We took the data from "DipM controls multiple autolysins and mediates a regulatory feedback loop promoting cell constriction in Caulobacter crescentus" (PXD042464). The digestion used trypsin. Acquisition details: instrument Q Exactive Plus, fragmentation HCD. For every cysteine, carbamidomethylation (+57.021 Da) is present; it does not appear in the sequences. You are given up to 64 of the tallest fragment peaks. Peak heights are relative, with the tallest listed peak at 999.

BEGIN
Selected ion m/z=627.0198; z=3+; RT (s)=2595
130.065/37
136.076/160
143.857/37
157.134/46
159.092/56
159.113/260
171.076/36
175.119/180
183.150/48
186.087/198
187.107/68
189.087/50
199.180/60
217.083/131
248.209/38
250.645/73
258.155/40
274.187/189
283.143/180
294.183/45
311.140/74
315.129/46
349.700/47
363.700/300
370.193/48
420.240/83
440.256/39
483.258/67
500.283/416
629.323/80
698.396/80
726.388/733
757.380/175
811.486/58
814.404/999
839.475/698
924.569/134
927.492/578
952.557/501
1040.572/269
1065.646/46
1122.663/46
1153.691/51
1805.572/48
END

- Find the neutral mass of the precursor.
  1878.038 Da, the result of (m/z minus 1.00728) times 3.

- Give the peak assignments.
  * 175.119 = y1
* 274.187 = y2
* 500.283 = y4
* 250.645 = y4^2+
* 629.323 = y5
* 757.380 = y6
* 814.404 = y7
* 927.492 = y8
* 1040.572 = y9
* 726.388 = b7
* 363.700 = b7^2+
* 839.475 = b8
* 420.240 = b8^2+
* 952.557 = b9
* 1065.646 = b10
* 1122.663 = b11
* 483.258 = y4-NH3
* 370.193 = y6-H2O^2+
* 698.396 = a7
* 186.087 = int. AN
* 315.129 = int. GQE

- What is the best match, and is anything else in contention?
    RLDGANVLIIGQEPEVR - firm, 99%

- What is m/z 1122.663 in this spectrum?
  For m/z 1122.663, the assignment is b11: the first 11 residues (RLDGANVLIIG), charge 1+.